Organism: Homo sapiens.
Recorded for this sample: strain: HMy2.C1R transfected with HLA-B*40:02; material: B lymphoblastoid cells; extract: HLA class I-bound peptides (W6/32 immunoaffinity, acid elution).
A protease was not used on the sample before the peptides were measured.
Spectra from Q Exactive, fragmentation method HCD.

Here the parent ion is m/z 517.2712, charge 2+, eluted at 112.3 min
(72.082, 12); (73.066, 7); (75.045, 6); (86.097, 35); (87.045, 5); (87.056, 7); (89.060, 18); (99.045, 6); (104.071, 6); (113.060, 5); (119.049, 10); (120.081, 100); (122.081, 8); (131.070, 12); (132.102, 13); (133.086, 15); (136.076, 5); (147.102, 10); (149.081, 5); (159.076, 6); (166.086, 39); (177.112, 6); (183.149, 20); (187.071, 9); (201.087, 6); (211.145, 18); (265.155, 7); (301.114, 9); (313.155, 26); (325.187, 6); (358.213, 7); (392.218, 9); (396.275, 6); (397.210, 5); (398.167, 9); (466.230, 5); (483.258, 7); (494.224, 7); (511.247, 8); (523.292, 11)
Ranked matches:
- GENPIPIFF, probability 99%
Formula: C51H72N10O13
Backbone bonds with an ion: 6 of 8
Protein's organism: Homo sapiens
Annotation: 166.086 is y1, 313.155 is y2, 523.292 is y4, 187.071 is b2, 301.114 is b3, 398.167 is b4, 511.247 is b5, 494.224 is b5-NH3, 159.076 is a2, 483.258 is a5, 183.149 is internal PI-CO, 211.145 is internal PI, 325.187 is internal NPI, 358.213 is internal PIF, 86.097 is immonium L/I, 87.056 is immonium N, 120.081 is immonium F